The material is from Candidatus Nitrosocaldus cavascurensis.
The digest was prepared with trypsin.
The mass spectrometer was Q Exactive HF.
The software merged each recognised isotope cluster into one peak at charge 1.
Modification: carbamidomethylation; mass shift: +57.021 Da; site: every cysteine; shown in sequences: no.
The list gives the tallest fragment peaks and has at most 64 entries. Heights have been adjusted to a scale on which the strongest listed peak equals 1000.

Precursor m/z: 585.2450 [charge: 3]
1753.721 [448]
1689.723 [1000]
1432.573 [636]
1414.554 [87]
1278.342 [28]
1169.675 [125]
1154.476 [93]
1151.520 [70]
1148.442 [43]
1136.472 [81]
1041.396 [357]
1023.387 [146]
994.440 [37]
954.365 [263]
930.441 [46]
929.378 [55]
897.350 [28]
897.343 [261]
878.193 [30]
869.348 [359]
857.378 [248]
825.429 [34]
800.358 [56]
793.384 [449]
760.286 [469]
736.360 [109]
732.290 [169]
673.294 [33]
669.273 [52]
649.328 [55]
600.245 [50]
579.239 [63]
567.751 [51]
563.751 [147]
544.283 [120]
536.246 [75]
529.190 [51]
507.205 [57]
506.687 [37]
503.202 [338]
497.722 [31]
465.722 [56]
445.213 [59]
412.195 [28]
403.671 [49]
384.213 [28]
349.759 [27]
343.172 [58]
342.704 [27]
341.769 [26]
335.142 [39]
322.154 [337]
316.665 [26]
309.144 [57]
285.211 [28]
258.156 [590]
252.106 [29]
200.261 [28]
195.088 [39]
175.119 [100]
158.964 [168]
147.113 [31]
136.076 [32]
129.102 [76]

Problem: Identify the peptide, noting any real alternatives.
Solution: RGECPCHGSIYDM(+15.99)R [confident]

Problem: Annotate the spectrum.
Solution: 136.076 (imm Y) | 175.119 (y1) | 195.088 (internal HG) | 252.106 (b4 2+) | 258.156 (y2-CH4SO) | 322.154 (y2) | 343.172 (b3) | 465.722 (y8-CH4SO 2+) | 497.722 (y8 2+) | 503.202 (b4) | 536.246 (y4-CH4SO) | 579.239 (prec-H2O 3+) | 649.328 (y5-CH4SO) | 732.290 (a6) | 736.360 (y6-CH4SO) | 760.286 (b6) | 793.384 (y7-CH4SO) | 800.358 (y6) | 857.378 (y7) | 869.348 (a7) | 897.343 (b7) | 930.441 (y8-CH4SO) | 954.365 (b8) | 994.440 (y8) | 1023.387 (b9-H2O) | 1041.396 (b9) | 1136.472 (b10-H2O) | 1154.476 (b10) | 1414.554 (b12-H2O) | 1432.573 (b12) | 1753.721 (prec)

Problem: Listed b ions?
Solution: b3, b4, b6, b7, b8, b9, b10 and b12.